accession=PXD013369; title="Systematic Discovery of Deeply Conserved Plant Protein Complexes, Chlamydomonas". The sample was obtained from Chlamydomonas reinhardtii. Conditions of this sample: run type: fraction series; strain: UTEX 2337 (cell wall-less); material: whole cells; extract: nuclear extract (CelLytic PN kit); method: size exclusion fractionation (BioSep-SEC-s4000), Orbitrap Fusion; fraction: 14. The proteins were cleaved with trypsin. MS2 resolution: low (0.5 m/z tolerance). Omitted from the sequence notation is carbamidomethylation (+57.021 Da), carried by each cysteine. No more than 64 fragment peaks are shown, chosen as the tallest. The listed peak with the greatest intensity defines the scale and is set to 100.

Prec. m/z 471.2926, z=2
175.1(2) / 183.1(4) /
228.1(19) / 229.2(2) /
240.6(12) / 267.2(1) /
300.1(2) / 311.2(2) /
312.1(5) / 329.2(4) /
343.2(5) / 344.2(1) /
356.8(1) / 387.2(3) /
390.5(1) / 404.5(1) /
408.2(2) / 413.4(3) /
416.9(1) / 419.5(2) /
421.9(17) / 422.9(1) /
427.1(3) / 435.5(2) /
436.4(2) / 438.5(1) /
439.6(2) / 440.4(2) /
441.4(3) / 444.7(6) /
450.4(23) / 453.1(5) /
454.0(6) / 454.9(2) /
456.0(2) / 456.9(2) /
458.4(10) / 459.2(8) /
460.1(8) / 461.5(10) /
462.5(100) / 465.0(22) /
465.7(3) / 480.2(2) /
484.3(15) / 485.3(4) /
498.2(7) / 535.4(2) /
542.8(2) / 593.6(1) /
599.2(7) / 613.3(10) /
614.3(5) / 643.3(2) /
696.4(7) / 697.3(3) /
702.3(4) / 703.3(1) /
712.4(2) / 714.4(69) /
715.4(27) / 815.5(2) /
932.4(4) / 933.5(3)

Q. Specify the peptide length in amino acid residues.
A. A total of 8 residues.

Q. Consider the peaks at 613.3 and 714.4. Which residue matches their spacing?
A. The residue mass of threonine (T) is 101.0, which matches the gap of 101.1.

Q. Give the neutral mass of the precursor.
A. It comes to 940.571 Da, via (m/z − 1.00728) × 2.

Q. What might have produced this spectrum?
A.
- VKTEPVLR (confidence 0.99)

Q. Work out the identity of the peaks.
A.
228.1,b2
312.1,b3-NH3
329.2,b3
387.2,y3
421.9,y7^2
462.5,precursor-H2O^2
484.3,y4
485.3,y4 iso1
613.3,y5
614.3,y5 iso1
696.4,y6-H2O
714.4,y6
715.4,y6 iso1